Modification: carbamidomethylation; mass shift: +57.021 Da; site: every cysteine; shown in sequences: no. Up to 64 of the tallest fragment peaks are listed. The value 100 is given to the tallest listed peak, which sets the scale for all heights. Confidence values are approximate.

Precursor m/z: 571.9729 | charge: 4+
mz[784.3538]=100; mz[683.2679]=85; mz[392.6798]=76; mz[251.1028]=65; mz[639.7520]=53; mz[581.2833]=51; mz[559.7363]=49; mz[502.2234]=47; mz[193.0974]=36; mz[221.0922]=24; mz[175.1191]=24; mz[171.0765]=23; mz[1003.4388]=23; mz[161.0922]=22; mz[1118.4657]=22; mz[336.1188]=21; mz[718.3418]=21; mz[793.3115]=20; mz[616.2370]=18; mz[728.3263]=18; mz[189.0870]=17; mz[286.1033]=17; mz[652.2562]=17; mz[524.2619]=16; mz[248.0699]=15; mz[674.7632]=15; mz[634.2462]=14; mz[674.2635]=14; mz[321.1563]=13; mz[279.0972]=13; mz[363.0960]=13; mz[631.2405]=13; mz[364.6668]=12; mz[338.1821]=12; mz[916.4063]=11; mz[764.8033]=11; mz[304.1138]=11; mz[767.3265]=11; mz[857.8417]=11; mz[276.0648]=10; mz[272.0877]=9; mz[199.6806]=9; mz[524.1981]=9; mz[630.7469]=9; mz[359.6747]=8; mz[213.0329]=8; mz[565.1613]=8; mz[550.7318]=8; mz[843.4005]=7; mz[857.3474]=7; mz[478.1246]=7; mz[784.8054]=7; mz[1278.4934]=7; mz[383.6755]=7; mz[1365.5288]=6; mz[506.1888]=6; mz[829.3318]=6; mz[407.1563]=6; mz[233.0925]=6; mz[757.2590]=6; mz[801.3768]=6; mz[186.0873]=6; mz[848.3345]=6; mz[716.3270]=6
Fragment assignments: no assignments
Matches: unknown

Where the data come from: Sample species: Rattus norvegicus. The sample: method: nanoLC-MS/MS, data-dependent acquisition, label-free. The digestion used trypsin.